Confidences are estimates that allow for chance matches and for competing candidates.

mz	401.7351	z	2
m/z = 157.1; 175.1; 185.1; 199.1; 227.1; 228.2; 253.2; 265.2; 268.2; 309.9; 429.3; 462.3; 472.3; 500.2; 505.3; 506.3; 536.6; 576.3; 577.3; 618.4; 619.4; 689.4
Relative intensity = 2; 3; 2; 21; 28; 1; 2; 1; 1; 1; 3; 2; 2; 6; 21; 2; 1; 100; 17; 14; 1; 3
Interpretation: LLAMAGAR (99%)
Mods: none; Chemical formula: C34H63N11O9S; Precursor mass error: +3.2 ppm; Explained intensity: 88%; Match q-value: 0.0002; Organism: Bdellovibrio bacteriovorus; Neutral mass: 801.456 Da; Order taken from the database: G6-A7
Fragment matches:
y1 175.1
y5 505.3
y6 576.3
y7 689.4
b2 227.1
b4 429.3
b5 500.2
y1-18 157.1
a2 199.1
a5 472.3
y5 iso1 506.3
y6 iso1 577.3

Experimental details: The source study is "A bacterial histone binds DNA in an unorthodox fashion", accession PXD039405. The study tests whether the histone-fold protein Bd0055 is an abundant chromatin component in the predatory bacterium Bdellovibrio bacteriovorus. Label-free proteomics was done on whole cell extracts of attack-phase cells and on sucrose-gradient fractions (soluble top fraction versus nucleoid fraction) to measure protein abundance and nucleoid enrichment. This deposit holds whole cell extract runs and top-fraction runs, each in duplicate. Digested with trypsin. Fragmentation: CID. The fragment scans are low resolution (about ±0.5 m/z).